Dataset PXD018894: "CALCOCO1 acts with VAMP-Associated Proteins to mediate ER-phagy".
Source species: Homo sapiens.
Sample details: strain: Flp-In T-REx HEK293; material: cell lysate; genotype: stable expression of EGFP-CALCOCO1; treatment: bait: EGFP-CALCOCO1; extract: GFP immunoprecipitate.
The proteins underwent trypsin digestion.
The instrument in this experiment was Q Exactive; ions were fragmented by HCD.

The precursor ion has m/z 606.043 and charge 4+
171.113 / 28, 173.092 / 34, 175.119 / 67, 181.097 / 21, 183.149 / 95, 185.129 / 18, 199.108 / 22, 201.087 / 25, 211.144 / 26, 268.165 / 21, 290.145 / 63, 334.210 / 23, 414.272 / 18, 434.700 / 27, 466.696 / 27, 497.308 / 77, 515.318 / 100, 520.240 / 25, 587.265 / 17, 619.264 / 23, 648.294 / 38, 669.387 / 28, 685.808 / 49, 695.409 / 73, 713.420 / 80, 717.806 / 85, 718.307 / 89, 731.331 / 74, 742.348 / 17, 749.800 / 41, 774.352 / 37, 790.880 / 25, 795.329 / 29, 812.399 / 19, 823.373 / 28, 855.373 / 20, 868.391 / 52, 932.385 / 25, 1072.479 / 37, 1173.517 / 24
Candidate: KLTATPTPLGGM(+15.99)TGFHM(+15.99)QTEDR, 99%
Elemental formula: C102H165N29O35S2
Calculated mass: 2420.1464 Da
Share of listed intensity explained: 81%
Bonds covered: 11 of 21
Source protein: Splicing factor 3B subunit 1 (SF3B1, O75533)
Observed mass: 2420.143 Da
Order taken from the database: K1-A4, P6-T7, P8-L9, G10-M12, T13-F15, T19-E20
Peak labels:
171.113 / 28 = LG internal, 173.092 / 34 = TA internal, 175.119 / 67 = y(1)+, 181.097 / 21 = TP-H2O internal, 183.149 / 95 = PL-CO internal, 185.129 / 18 = unassigned, 199.108 / 22 = TP internal, 201.087 / 25 = unassigned, 211.144 / 26 = PL internal, 268.165 / 21 = PLG internal, 290.145 / 63 = y(2)+, 334.210 / 23 = unassigned, 414.272 / 18 = b(4)+, 434.700 / 27 = y(7)-CH4SO++, 466.696 / 27 = y(7)++, 497.308 / 77 = b(5)-H2O+, 515.318 / 100 = b(5)+, 520.240 / 25 = y(4)+, 587.265 / 17 = y(10)-CH4SO++, 619.264 / 23 = y(10)++, 648.294 / 38 = y(5)+, 669.387 / 28 = unassigned, 685.808 / 49 = unassigned, 695.409 / 73 = b(7)-H2O+, 713.420 / 80 = b(7)+, 717.806 / 85 = y(13)-CH4SO++, 718.307 / 89 = y(13)-CH4SO++ iso1, 731.331 / 74 = y(6)-CH4SO+, 742.348 / 17 = unassigned, 749.800 / 41 = y(13)++, 774.352 / 37 = unassigned, 790.880 / 25 = unassigned, 795.329 / 29 = y(6)+, 812.399 / 19 = unassigned, 823.373 / 28 = unassigned, 855.373 / 20 = unassigned, 868.391 / 52 = y(7)-CH4SO+, 932.385 / 25 = y(7)+, 1072.479 / 37 = y(9)-CH4SO+, 1173.517 / 24 = unassigned